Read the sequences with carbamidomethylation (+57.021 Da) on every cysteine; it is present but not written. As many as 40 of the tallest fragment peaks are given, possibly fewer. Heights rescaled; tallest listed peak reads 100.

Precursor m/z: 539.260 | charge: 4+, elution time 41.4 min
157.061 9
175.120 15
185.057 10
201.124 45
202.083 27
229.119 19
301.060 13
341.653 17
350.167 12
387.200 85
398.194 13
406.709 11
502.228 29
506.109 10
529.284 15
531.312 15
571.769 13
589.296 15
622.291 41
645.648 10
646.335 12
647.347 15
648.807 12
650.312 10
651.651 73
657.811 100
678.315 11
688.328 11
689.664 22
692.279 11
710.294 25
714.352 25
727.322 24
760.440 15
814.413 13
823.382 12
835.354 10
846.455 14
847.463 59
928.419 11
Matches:
  SNGMHSLIATGHLM(+15.99)SVDPDR	99%
Chemical formula: C88H144N28O31S2
Calculated monoisotopic mass: 2152.9994 Da
Explained intensity: 64%
Backbone bonds with an ion: 11 of 19
Source protein: Pre-rRNA-processing protein TSR1 homolog (TSR1, Q2NL82)
Location: 672-691
Organism: Homo sapiens
Labelled peaks: 175.120 [y1], 185.057 [b2-NH3], 201.124 [internal SL], 202.083 [b2], 387.200 [y3], 502.228 [y4], 571.769 [y10++], 622.291 [y11++], 648.807 [y12-H2O++], 651.651 [y18+++], 657.811 [y12++], 688.328 [y6], 689.664 [y19+++], 710.294 [b7-NH3], 714.352 [y13++], 727.322 [b7], 814.413 [y15++], 823.382 [b8-NH3]

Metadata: Origin (species): Homo sapiens. The peptides result from digestion with trypsin. Fragmentation was carried out by HCD.